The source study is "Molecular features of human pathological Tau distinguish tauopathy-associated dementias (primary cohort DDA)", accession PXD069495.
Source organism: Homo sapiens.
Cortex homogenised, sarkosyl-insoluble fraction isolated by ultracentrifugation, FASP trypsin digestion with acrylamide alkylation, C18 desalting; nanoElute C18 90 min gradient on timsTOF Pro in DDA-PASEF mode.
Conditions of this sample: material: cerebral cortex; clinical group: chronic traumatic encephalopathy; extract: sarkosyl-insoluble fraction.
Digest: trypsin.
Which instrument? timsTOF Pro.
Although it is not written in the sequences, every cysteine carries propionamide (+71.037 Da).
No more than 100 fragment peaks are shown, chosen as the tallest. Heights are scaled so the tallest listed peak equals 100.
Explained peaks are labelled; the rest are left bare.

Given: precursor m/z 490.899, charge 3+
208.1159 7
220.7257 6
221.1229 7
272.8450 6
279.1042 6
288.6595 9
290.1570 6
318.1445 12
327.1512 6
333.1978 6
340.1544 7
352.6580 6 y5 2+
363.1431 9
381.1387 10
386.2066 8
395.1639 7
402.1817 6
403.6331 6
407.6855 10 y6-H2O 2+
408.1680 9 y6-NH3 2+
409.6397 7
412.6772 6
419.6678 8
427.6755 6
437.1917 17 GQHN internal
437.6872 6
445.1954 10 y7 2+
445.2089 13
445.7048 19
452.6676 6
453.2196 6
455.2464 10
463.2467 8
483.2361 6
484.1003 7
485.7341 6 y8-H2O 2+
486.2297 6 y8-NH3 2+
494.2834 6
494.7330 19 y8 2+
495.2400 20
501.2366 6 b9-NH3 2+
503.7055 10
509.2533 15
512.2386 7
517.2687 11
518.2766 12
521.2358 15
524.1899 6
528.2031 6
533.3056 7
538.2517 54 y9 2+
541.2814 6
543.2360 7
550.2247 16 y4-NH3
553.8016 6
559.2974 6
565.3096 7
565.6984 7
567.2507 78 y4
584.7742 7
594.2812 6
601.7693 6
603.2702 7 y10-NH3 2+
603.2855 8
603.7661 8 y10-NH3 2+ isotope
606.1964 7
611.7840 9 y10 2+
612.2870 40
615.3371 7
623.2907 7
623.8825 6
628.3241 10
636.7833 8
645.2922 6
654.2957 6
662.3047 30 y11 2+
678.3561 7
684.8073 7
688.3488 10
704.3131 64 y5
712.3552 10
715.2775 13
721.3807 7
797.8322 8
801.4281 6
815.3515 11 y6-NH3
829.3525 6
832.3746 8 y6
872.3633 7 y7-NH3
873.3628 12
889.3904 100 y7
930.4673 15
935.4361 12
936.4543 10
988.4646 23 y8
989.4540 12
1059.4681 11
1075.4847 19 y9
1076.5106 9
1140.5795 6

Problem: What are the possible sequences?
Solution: FTFSVGQHNYDR
Probability correct: 99%
Runners-up: n/a

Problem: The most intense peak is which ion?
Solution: It is y7 at m/z 889.3904: the last 7 residues (GQHNYDR), charge 1+.

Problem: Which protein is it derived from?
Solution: Voltage-dependent calcium channel subunit alpha-2/delta-1 (CACNA2D1, P54289), residues 385 to 396.